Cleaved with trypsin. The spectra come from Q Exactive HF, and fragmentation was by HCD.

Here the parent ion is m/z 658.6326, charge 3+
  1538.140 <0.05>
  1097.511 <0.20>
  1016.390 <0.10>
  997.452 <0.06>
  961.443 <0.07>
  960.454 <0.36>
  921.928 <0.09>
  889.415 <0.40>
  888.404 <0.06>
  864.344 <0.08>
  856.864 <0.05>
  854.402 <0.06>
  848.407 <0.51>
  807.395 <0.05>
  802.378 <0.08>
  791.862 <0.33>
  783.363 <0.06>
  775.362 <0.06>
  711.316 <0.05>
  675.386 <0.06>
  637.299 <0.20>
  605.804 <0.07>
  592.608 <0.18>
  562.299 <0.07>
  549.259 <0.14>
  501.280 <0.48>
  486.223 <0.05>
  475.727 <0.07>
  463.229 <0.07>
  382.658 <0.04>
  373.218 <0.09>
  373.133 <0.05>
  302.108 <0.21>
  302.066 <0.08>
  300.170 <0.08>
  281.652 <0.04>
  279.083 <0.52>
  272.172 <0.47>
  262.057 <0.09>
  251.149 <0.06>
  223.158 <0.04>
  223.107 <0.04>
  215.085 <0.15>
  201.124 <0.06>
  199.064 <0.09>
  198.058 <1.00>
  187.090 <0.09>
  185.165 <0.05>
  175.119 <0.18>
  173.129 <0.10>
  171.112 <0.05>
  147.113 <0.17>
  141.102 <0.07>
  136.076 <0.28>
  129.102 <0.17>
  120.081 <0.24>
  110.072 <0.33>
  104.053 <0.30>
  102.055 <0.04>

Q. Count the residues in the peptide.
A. Residue count: 16.

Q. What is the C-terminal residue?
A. Arginine, R.

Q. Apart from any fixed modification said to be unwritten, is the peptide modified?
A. Yes, the peptide is modified: oxidation on M2.

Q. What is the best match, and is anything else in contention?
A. MM(+15.99)INEELHASWDQPTR, probability 0.95

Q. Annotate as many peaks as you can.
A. 279.08 [b2], 848.41 [y14++], 501.28 [y4], 889.42 [y7], 960.45 [y8], 110.07 [H immonium], 791.86 [y13++], 104.05 [M immonium], 637.30 [precursor-CH4SO+++], 1097.51 [y9], 175.12 [y1], 215.09 [b2-CH4SO], 549.26 [y9++], 921.93 [y15++], 373.22 [y3], 802.38 [y6], 605.80 [y10++], 251.15 [LH internal], 373.13 [NEE internal], 486.22 [INEE internal], 102.06 [E immonium]

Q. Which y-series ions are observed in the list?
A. y1, y3, y4, y6, y7, y8, y9, y10, y13, y14 and y15.

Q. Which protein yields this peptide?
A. Eukaryotic translation initiation factor 3 subunit C (TIF3C1, O49160), residues 752 to 767 (not unique: other genes encoding it, 3).